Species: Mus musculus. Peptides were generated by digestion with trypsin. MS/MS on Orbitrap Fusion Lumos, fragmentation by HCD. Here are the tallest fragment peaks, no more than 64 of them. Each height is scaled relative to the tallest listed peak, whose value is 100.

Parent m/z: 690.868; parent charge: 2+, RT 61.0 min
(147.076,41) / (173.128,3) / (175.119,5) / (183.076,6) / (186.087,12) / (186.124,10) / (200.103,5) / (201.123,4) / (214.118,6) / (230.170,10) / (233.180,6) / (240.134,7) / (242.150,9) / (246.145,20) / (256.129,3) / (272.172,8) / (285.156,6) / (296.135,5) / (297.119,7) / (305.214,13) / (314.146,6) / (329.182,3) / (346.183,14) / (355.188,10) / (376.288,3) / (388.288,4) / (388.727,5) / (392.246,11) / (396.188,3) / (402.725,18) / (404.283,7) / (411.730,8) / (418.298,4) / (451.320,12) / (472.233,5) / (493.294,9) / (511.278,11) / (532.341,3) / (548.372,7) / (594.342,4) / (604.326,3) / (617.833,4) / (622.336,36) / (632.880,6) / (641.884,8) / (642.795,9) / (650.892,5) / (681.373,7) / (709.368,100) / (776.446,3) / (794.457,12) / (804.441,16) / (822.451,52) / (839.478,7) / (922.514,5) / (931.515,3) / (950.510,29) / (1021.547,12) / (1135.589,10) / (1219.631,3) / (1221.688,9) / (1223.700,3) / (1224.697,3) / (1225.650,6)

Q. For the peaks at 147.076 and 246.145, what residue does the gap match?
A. With a residue mass of 99.068, valine (V) matches the gap of 99.069.

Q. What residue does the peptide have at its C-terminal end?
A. It is glutamine (Q).

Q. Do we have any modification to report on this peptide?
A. Yes. Modification entry: a TMTpro tag on the N-terminus.

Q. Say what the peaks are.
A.
- y1, 147.08
- int. SL-28, 173.13
- int. AN, 186.09
- int. NV-28, 186.12
- int. QA, 200.10
- int. SL, 201.12
- int. NV, 214.12
- int. LQ, 242.15
- y2, 246.15
- int. ANV, 285.16
- whole tag, 305.21
- int. QAN, 314.15
- int. SLQ, 329.18
- b1, 392.25
- b2, 493.29
- a3, 594.34
- b3-18, 604.33
- b3, 622.34
- a4, 681.37
- b4, 709.37
- a5, 794.46
- b5-18, 804.44
- b5, 822.45
- a6, 922.51
- b6, 950.51
- b7, 1021.55
- b8, 1135.59

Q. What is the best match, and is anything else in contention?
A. (tmtpro)-STESLQANVQ
Probability correct: 99%
Runners-up: none found

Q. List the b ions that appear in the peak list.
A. b1, b2, b3, b4, b5, b6, b7 and b8.

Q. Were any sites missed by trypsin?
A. Missed cleavages: none.

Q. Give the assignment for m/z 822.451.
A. The peak at m/z 822.451 is b5: the first 5 residues (STESL), charge 1+.